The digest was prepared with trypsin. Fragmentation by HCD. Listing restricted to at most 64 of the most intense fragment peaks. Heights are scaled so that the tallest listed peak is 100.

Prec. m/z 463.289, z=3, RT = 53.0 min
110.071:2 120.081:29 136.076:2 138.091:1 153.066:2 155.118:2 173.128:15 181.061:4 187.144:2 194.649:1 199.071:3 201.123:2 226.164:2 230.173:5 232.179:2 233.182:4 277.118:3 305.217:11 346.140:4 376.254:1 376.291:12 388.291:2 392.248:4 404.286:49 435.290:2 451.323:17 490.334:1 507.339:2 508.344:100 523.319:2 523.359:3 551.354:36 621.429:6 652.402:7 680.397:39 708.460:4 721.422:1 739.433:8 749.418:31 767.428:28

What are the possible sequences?
(+304.21)-VFESIGK(+304.21)
How sure: 0.99

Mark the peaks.
y(1) (451.32) | y(1)²⁺ (226.16) | y(2) (508.34) | y(3) (621.43) | y(4) (708.46) | b(1) (404.29) | b(2) (551.35) | b(3) (680.40) | b(4) (767.43) | y(2)-H2O (490.33) | b(4)-H2O (749.42) | a(1) (376.29) | a(2) (523.36) | a(3) (652.40) | a(4) (739.43) | int SI-CO (173.13) | int SI (201.12) | int FE (277.12) | Imm-F (120.08) | tag ion (305.22)